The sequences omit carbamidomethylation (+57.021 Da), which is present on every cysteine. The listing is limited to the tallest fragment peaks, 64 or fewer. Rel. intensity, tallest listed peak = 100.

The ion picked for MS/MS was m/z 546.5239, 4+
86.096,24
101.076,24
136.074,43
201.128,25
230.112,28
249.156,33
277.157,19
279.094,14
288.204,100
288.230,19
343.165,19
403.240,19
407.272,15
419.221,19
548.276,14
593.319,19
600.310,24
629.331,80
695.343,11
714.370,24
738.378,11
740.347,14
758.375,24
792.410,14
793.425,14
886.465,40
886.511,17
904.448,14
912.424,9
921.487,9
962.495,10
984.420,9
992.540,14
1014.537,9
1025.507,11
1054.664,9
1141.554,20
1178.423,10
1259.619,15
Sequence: IYSTQYDINAQKEPEDLR
Assignment confidence: 0.90
Modifications: none
Theoretical neutral mass: 2182.0542 Da
Mass error: +5.6 ppm
Cleavages seen: 9 of 17
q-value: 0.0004
Order taken from the database: I1-Y2, S3-Y6, D7-I8, N9-A10, P14-E15, L17-R18
Identified fragments: y2 at 288.204; y3 at 403.240; y5 at 629.331; y6 at 758.375; y7 at 886.465; y8 at 1014.537; y10++ at 600.310; y12++ at 714.370; b2 at 277.157; int DIN at 343.165; Imm-L/I at 86.096

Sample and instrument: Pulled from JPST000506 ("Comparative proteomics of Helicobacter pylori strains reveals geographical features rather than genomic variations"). Conditions of this sample: organism: Helicobacter pylori. The digestion used trypsin.